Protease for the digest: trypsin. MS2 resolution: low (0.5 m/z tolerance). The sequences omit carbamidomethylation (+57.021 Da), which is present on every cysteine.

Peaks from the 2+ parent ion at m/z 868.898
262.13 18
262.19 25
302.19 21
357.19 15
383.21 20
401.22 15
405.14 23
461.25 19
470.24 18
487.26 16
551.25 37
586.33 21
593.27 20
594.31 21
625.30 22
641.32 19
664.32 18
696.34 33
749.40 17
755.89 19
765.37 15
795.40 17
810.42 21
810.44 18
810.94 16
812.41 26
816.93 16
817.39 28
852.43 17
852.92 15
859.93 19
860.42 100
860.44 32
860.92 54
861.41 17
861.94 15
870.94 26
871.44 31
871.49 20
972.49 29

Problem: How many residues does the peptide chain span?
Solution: It contains 15 residues.

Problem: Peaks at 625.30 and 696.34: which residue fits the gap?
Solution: Measured gap 71.04 versus residue mass 71.04: a match to alanine (A).

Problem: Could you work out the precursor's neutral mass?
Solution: Mass (neutral) 1735.781 Da, computed as (m/z − 1.00728) × 2.

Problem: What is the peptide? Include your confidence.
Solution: NNTASHALYTLCEDK
Confidence in the match: 0.99

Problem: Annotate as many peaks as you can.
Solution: 262.19 y2, 551.25 y4, 664.32 y5, 765.37 y6, 401.22 b4, 625.30 b6, 696.34 b7, 972.49 b9, 383.21 b4-H2O, 470.24 b5-H2O, 302.19 a3, 859.93 parent-H2O(2+)

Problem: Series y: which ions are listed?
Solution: y2, y4, y5 and y6.

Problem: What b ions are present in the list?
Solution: b4, b6, b7 and b9.

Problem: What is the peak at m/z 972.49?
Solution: m/z 972.49 is b9: the first 9 residues (NNTASHALY), charge 1+.